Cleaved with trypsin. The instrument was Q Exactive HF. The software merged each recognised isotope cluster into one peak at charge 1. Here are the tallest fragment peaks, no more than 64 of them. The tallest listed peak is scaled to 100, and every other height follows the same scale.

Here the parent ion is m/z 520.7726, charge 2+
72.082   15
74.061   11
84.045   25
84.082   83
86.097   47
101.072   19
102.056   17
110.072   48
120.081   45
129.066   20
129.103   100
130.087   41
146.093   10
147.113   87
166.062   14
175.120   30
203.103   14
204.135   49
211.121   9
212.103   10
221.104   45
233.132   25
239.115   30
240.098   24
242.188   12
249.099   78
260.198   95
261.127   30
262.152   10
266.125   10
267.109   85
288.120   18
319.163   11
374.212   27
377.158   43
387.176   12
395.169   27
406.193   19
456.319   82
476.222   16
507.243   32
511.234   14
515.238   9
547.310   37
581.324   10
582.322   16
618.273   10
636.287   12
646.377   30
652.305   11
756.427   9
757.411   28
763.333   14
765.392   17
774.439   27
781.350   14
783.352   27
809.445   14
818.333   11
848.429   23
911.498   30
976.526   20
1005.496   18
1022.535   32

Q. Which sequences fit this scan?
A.
1) EHQVSAELK, probability 99%

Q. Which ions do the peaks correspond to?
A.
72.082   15 immonium V
74.061   11 ?
84.045   25 immonium E-18
84.082   83 immonium K-17
86.097   47 immonium L/I
101.072   19 immonium Q
102.056   17 a1
110.072   48 immonium H
120.081   45 ?
129.066   20 ?
129.103   100 y1-18
130.087   41 y1-17
146.093   10 ?
147.113   87 y1
166.062   14 ?
175.120   30 ?
203.103   14 ?
204.135   49 ?
211.121   9 ?
212.103   10 ?
221.104   45 ?
233.132   25 ?
239.115   30 a2
240.098   24 ?
242.188   12 y2-18
249.099   78 b2-18
260.198   95 y2
261.127   30 ?
262.152   10 ?
266.125   10 int HQ
267.109   85 b2
288.120   18 int SAE
319.163   11 ?
374.212   27 ?
377.158   43 b3-18
387.176   12 ?
395.169   27 b3
406.193   19 ?
456.319   82 ?
476.222   16 b4-18
507.243   32 ?
511.234   14 ?
515.238   9 ?
547.310   37 y5
581.324   10 ?
582.322   16 ?
618.273   10 ?
636.287   12 ?
646.377   30 y6
652.305   11 b6
756.427   9 y7-18
757.411   28 y7-17
763.333   14 b7-18
765.392   17 ?
774.439   27 y7
781.350   14 b7
783.352   27 ?
809.445   14 ?
818.333   11 ?
848.429   23 ?
911.498   30 y8
976.526   20 ?
1005.496   18 ?
1022.535   32 ?

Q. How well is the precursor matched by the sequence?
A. The calculated value is m/z 520.7722, and the resulting error is +0.8 ppm.

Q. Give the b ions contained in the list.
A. b2, b3, b6 and b7.